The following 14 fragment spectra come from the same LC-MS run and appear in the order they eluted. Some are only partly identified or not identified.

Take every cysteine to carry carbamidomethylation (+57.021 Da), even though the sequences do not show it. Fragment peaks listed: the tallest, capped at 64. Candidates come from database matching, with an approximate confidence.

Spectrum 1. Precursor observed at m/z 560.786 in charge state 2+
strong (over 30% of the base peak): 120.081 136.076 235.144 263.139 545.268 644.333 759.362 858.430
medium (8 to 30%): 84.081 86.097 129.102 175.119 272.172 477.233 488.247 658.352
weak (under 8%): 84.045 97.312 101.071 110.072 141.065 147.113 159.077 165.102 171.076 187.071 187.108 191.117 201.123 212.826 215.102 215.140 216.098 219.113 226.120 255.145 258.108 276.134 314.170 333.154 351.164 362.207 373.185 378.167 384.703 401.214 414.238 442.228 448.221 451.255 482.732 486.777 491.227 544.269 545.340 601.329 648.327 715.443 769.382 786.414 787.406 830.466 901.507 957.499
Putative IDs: {"YVVDVGSEPR": 0.99}
Mods: none
Chemical formula: C49H77N13O17
Explained intensity: 69%
Fragment annotation: 84.05 (immonium E-18), 136.08 (immonium Y), 175.12 (y1), 187.11 (int VD-28), 215.10 (int VD), 235.14 (a2), 255.15 (y2-17), 263.14 (b2), 272.17 (y2), 314.17 (int VVD), 362.21 (b3), 401.21 (y3), 477.23 (b4), 488.25 (y4), 545.27 (y5), 644.33 (y6), 759.36 (y7), 858.43 (y8), 957.50 (y9)

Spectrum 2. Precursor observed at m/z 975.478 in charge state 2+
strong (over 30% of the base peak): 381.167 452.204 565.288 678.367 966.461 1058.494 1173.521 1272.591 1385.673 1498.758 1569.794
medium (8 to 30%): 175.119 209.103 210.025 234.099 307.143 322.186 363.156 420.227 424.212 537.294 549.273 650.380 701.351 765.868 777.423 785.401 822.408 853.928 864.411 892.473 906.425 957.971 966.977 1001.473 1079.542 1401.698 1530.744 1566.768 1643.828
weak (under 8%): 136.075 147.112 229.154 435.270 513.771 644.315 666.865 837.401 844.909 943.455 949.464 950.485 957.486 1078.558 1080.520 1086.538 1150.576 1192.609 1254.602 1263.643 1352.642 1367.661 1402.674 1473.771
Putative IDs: {"GWHAIIVDGHSVEELCK": 0.99}
Mods: only the fixed ones
Chemical formula: C86H132N24O26S
Explained intensity: 81%
Fragment annotation: 147.11 (y1), 209.10 (int HA), 307.14 (y2), 322.19 (int HAI), 363.16 (b3-18), 381.17 (b3), 420.23 (y3), 424.21 (a4), 435.27 (int HAII), 452.20 (b4), 537.29 (a5), 549.27 (y4), 565.29 (b5), 650.38 (a6), 678.37 (b6), 701.35 (b13^2), 765.87 (b14^2), 785.40 (y14^2), 822.41 (b15^2), 853.93 (y15^2), 864.41 (y7), 892.47 (b8), 966.46 (prec-18^2), 966.98 (prec-17^2), 1001.47 (y8), 1058.49 (y9), 1086.54 (b10), 1173.52 (y10), 1272.59 (y11), 1367.66 (y12-18), 1385.67 (y12), 1401.70 (b13), 1498.76 (y13), 1530.74 (b14), 1569.79 (y14), 1643.83 (b15)

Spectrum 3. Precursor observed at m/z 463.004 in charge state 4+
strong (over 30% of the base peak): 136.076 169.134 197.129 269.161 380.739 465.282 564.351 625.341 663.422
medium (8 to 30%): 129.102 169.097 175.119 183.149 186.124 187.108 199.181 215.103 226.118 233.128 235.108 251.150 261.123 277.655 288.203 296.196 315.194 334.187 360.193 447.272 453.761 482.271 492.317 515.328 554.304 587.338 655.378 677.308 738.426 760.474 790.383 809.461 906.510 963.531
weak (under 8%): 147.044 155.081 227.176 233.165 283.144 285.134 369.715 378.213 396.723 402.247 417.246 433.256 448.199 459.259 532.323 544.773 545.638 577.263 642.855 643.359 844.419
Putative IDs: {"VDFGKEPLGPALAHELR": 0.99}
Mods: none
Chemical formula: C84H133N23O24
Explained intensity: 24%
Fragment annotation: 175.12 (y1), 187.11 (a2), 215.10 (b2), 226.12 (int GPA), 277.66 (y4^2), 288.20 (y2), 369.72 (y6^2), 396.72 (y7-17^2), 417.25 (y3), 453.76 (y8^2), 482.27 (y9^2), 545.64 (y15^3), 554.30 (y4), 587.34 (y11^2), 625.34 (y5), 642.86 (y12-18^2), 643.36 (y12-18^2 13C), 738.43 (y6), 809.46 (y7), 906.51 (y8), 963.53 (y9)

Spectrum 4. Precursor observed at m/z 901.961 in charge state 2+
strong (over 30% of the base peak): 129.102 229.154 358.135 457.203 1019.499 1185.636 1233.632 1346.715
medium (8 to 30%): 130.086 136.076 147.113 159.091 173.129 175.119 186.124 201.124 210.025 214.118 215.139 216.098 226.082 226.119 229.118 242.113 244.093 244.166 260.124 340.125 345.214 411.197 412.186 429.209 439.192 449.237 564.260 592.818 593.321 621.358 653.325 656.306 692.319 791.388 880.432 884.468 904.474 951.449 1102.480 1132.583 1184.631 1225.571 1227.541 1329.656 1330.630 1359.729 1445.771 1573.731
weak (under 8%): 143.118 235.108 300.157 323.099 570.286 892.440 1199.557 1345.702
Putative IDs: {"ENNVITIDLVQN[+0.9840]SSQK": 0.95}
Mods: deamidation on N12
Chemical formula: C75H127N21O30
Explained intensity: 59%
Fragment annotation: 129.10 (y1-18), 130.09 (y1-17), 147.11 (y1), 186.12 (int NV-28), 201.12 (int ID-28), 214.12 (int NV), 215.14 (int IT), 216.10 (a2), 226.08 (b2-18), 229.12 (int ID), 244.09 (b2), 340.13 (b3-18), 358.14 (b3), 429.21 (a4), 439.19 (b4-18), 449.24 (y4), 457.20 (b4), 564.26 (y5), 570.29 (b5), 653.33 (b6-18), 692.32 (y6), 791.39 (y7), 904.47 (y8), 1019.50 (y9), 1132.58 (y10), 1233.63 (y11), 1346.72 (y12), 1445.77 (y13)

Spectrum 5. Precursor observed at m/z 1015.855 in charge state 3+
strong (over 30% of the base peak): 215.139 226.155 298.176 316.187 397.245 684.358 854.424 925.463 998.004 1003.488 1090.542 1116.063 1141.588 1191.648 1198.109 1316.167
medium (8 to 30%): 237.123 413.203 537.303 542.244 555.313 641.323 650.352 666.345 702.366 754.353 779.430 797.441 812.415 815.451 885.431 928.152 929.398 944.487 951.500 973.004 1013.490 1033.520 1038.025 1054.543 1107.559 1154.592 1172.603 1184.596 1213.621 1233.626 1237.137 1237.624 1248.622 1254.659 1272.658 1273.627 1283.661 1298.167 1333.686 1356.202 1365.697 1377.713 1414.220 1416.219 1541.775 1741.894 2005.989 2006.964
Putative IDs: {"TITVSAELPKPSISSN[+0.9840]NSKPVEDKDAVAF": 0.45, "TITVSAELPKPSISSNN[+0.9840]SKPVEDKDAVAF": 0.45}
The doubt is over which residue is modified.
Fragment annotation, assuming the first: 215.14 (b2), 226.16 (int PK), 237.12 (y2), 298.18 (b3-18), 316.19 (b3), 397.25 (b4-18), 555.31 (b6-18), 650.35 (y6), 684.36 (b7-18), 702.37 (b7), 797.44 (b8-18), 815.45 (b8), 944.49 (y27^3), 1003.49 (y19^2), 1090.54 (y10), 1107.56 (y21-17^2), 1116.06 (y21^2), 1172.60 (y22^2), 1237.14 (y23^2), 1316.17 (y25^2), 1365.70 (y26^2), 1416.22 (y27^2), 2005.99 (y19)

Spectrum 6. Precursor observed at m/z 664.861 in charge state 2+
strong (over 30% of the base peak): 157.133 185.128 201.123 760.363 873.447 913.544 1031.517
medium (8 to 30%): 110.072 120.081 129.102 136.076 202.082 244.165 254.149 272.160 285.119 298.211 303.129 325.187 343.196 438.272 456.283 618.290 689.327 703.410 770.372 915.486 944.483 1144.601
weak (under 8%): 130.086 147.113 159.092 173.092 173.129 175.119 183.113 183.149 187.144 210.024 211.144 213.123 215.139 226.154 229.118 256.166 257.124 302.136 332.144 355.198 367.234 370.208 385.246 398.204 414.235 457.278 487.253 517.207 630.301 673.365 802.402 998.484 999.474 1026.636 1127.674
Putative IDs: {"AILSAIAAMNEPK": 0.90}
Mods: none
Chemical formula: C58H101N15O18S
Explained intensity: 57%
Fragment annotation: 129.10 (y1-18), 130.09 (y1-17), 147.11 (y1), 157.13 (a2), 173.13 (int LS-28), 183.11 (int LS-18), 185.13 (b2), 201.12 (int LS), 226.15 (y2-18), 244.17 (y2), 254.15 (int LSA-18), 256.17 (int AIA), 272.16 (int LSA), 298.21 (b3), 343.20 (int SAIA), 355.20 (y3-18), 367.23 (b4-18), 385.25 (b4), 438.27 (b5-18), 456.28 (b5), 487.25 (y4), 618.29 (y5), 689.33 (y6), 760.36 (y7), 873.45 (y8), 944.48 (y9), 1031.52 (y10), 1144.60 (y11)

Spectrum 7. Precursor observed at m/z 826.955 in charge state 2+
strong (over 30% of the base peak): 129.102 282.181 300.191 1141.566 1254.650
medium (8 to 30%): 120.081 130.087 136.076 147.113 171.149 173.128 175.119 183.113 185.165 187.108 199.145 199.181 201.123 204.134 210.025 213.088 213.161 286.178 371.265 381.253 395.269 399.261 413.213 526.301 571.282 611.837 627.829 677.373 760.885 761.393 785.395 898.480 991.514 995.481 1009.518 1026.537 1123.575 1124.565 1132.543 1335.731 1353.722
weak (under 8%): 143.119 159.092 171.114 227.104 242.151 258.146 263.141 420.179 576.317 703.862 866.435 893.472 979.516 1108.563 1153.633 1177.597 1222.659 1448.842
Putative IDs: {"LSVVLN[+0.9840]QLCVLHEK": 0.98}
Mods: deamidation on N6
Chemical formula: C73H125N19O22S
Explained intensity: 69%
Fragment annotation: 129.10 (y1-18), 130.09 (y1-17), 147.11 (y1), 171.15 (int VV-28), 173.13 (a2), 183.11 (b2-18), 185.17 (int VL-28), 187.11 (int SV), 199.15 (int VV), 201.12 (b2), 213.16 (int VL), 242.15 (int QL), 258.15 (y2-18), 282.18 (b3-18), 286.18 (int SVV), 300.19 (b3), 371.27 (a4), 381.25 (b4-18), 399.26 (b4), 413.21 (y3), 526.30 (y4), 571.28 (y9^2), 627.83 (y10^2), 677.37 (y11^2), 785.40 (y6), 898.48 (y7), 1009.52 (y8-17), 1026.54 (y8), 1141.57 (y9), 1254.65 (y10), 1353.72 (y11)

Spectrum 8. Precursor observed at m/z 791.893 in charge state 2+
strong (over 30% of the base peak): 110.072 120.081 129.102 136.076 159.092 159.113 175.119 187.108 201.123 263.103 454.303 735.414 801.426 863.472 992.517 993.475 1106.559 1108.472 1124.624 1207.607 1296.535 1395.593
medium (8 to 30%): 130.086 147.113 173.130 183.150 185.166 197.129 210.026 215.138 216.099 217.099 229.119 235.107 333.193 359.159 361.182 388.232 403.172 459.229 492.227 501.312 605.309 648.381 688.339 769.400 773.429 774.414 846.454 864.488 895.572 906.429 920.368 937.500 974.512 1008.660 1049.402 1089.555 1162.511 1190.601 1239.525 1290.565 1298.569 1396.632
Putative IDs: {"FDLTNEQSFLNVR": 0.99}
Mods: none
Chemical formula: C70H107N19O23
Explained intensity: 33%
Fragment annotation: 120.08 (immonium F), 175.12 (y1), 235.11 (a2), 263.10 (b2), 388.23 (y3), 501.31 (y4), 648.38 (y5), 735.41 (y6), 846.45 (y7-17), 863.47 (y7), 974.51 (y8-18), 992.52 (y8), 1106.56 (y9), 1207.61 (y10)

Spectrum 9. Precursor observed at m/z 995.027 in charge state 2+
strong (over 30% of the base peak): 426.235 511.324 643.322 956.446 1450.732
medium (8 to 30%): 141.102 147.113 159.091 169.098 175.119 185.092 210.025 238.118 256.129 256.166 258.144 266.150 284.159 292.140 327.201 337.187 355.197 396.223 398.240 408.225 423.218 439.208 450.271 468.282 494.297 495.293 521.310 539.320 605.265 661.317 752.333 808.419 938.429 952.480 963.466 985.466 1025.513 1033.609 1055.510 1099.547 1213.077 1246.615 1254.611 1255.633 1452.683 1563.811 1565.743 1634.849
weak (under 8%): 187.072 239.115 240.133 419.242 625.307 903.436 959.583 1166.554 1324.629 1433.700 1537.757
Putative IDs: {"APSVALPVAQVPTDPGHFSV": 0.90}
Mods: none
Chemical formula: C91H141N23O27
Explained intensity: 72%
Fragment annotation: 141.10 (a2), 169.10 (b2), 185.09 (int PS), 238.12 (b3-18), 240.13 (int SVA-18), 256.13 (b3), 258.14 (int SVA), 266.15 (int PSV-18), 284.16 (int PSV), 292.14 (int PGH), 327.20 (a4), 337.19 (b4-18), 355.20 (b4), 396.22 (int PVAQ), 398.24 (a5), 408.23 (b5-18), 426.24 (b5), 439.21 (int PGHF), 468.28 (int PSVAL), 495.29 (int PVAQV), 511.32 (a6), 521.31 (b6-18), 539.32 (b6), 605.27 (int PTDPGH), 625.31 (y6-18), 643.32 (y6), 938.43 (y9-18), 956.45 (y9), 1033.61 (b11), 1055.51 (y10), 1166.55 (y11-17), 1254.61 (y12), 1433.70 (y14-17), 1450.73 (y14), 1563.81 (y15), 1634.85 (y16)

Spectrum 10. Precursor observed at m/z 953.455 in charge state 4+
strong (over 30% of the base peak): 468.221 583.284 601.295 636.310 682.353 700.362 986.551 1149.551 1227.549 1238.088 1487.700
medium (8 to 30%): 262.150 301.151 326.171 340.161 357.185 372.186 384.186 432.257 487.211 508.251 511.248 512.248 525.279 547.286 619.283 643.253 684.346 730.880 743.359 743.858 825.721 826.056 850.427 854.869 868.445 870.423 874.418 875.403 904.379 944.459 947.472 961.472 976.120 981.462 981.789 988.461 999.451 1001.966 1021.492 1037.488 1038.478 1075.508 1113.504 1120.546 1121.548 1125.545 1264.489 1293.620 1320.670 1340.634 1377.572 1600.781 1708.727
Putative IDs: {"SAAATQAVPAPNQQPEVFCNQIFINNEWHDAVSR with an M+1 precursor": 0.45, "SAAATQAVPAPN[+0.9840]QQPEVFCNQIFINNEWHDAVSR": 0.20, "SAAATQAVPAPNQ[+0.9840]QPEVFCNQIFINNEWHDAVSR": 0.10, "SAAATQAVPAPNQQ[+0.9840]PEVFCNQIFINNEWHDAVSR": 0.10}
Fragment annotation, assuming the first: 262.15 (y2), 301.15 (b4), 326.17 (int PEV), 340.16 (int PNQ), 372.19 (int AATQ), 384.19 (b5-18), 432.26 (y4), 468.22 (int PNQQ), 508.25 (int PAPNQ), 512.25 (b6-18), 547.29 (y5), 583.28 (b7-18), 601.30 (b7), 636.31 (int PAPNQQ), 682.35 (b8-18), 684.35 (y6), 700.36 (b8), 825.72 (y20^3), 826.06 (y20^3 13C), 868.45 (b10), 870.42 (y7), 981.46 (y24^3), 981.79 (y24^3 13C), 999.45 (y8), 1001.97 (y16^2), 1037.49 (y26^3), 1075.51 (y17^2), 1113.50 (y9), 1227.55 (y10), 1238.09 (y20^2), 1340.63 (y11), 1487.70 (y12), 1600.78 (y13)

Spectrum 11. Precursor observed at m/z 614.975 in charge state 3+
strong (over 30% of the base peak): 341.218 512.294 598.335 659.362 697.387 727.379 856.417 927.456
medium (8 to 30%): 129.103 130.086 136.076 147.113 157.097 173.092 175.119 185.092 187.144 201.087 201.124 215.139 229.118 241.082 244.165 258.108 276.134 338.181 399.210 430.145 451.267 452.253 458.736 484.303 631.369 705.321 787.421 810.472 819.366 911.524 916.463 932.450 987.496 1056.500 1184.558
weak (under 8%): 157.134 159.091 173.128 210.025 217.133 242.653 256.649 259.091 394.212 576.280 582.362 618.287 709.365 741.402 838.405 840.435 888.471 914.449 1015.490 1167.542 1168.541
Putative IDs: {"RQNLFQEAEEFLYR": 0.99}
Mods: none
Chemical formula: C83H123N23O25
Explained intensity: 55%
Fragment annotation: 136.08 (immonium Y), 173.09 (int EA-28), 175.12 (y1), 201.09 (int EA), 241.08 (int EE-18), 256.65 (b4^2), 258.11 (int QE), 259.09 (int EE), 276.13 (int FQ), 338.18 (y2), 394.21 (b6^2), 399.21 (b3), 451.27 (y3), 458.74 (b7^2), 512.29 (b4), 598.34 (y4), 631.37 (a5), 659.36 (b5), 709.37 (y5-18), 727.38 (y5), 787.42 (b6), 838.41 (y6-18), 856.42 (y6), 888.47 (a7), 916.46 (b7), 927.46 (y7), 987.50 (b8), 1056.50 (y8), 1167.54 (y9-17), 1168.54 (y9-17 13C), 1184.56 (y9)

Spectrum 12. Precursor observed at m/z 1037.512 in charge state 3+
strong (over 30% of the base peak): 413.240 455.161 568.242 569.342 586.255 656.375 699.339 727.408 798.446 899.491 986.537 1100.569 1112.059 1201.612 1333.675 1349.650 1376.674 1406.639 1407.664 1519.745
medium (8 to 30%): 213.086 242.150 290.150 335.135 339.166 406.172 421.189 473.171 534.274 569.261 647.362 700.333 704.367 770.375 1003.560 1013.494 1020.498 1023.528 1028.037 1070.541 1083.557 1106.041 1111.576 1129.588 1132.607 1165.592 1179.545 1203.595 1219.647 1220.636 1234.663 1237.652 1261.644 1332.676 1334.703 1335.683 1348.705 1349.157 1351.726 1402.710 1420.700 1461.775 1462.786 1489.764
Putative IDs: {"AFAMIIDKLEEDINSSMTNSTAASRPPVT with an M+1 precursor": 0.90}
Mods: none
Chemical formula: C132H217N35O47S2
Explained intensity: 51%
Fragment annotation: 290.15 (b3), 413.24 (y4), 421.19 (b4), 534.27 (b5), 569.34 (y5), 647.36 (b6), 656.38 (y6), 727.41 (y7), 798.45 (y8), 899.49 (y9), 986.54 (y10), 1003.56 (b9), 1013.49 (y28^3), 1083.56 (y11-17), 1100.57 (y11), 1132.61 (b10), 1201.61 (y12), 1261.64 (b11), 1332.68 (y13), 1333.68 (y13 13C), 1349.16 (b25^2), 1349.65 (b25^2 13C), 1376.67 (b12), 1461.78 (a13), 1462.79 (a13 13C), 1489.76 (b13), 1519.75 (y28^2)

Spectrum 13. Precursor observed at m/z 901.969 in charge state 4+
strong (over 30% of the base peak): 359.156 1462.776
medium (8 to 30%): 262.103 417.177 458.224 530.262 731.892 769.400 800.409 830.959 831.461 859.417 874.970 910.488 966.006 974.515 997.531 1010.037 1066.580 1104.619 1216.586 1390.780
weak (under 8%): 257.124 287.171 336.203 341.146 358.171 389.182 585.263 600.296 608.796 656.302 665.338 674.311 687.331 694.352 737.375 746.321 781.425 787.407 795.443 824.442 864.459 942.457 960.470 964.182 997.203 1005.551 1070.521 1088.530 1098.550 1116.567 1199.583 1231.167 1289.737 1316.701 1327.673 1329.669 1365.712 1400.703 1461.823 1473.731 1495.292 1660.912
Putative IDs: {"ASVPDGFLSELTQQLAQATGKPPQYIAVHVVPDQ": 0.90}
Mods: none
Chemical formula: C162H254N42O51
Explained intensity: 60%
Fragment annotation: 257.12 (int QQ), 262.10 (y2), 287.17 (int TGK), 336.20 (int VHV), 341.15 (y3-18), 358.17 (int TQQ), 359.16 (y3), 389.18 (int PQY), 417.18 (int PDGF), 458.22 (y4), 530.26 (int PDGFL), 656.30 (b7-18), 674.31 (b7), 694.35 (y6), 731.89 (y13^2), 787.41 (b8), 824.44 (y15^2), 864.46 (y8), 874.97 (y16^2), 910.49 (y17^2), 966.01 (y18-17^2), 974.52 (y18^2), 1010.04 (y19^2), 1066.58 (y20^2), 1098.55 (b11-18), 1116.57 (b11), 1199.58 (b12-18), 1365.71 (y12), 1462.78 (y13), 1473.73 (b14)

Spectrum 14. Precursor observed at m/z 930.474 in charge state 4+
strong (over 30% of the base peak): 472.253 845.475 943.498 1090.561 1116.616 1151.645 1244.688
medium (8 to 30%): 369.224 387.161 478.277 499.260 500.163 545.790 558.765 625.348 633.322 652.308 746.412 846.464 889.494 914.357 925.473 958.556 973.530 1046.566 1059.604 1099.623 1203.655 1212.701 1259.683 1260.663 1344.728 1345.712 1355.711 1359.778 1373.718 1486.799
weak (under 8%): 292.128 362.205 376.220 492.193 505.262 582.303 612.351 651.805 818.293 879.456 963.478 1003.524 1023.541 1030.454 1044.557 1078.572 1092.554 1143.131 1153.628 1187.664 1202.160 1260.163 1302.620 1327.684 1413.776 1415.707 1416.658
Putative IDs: {"TEDGNWDLVGNNTPIFFIRDPILFPSFIHSQK with an M+1 precursor": 0.90}
Mods: none
Chemical formula: C173H253N43O49
Explained intensity: 44%
Fragment annotation: 362.21 (y3), 387.16 (int GNNT), 472.25 (y8^2), 499.26 (y4), 500.16 (b5-17), 545.79 (y9^2), 582.30 (int PSFIH), 612.35 (y5), 818.29 (b7), 914.36 (b8-17), 925.47 (y8-18), 943.50 (y8), 1030.45 (b9), 1046.57 (y17^2), 1090.56 (y9), 1143.13 (y19-17^2), 1151.65 (y19^2), 1202.16 (y20^2), 1203.66 (y10), 1344.73 (y23^2), 1413.78 (y12)

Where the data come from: Sample: Homo sapiens. Recorded for this sample: material: lung tissue; clinical group: lung adenocarcinoma tumor; method: nanoLC-MS/MS, Q Exactive Plus, data-dependent, label-free. Fragmentation by HCD.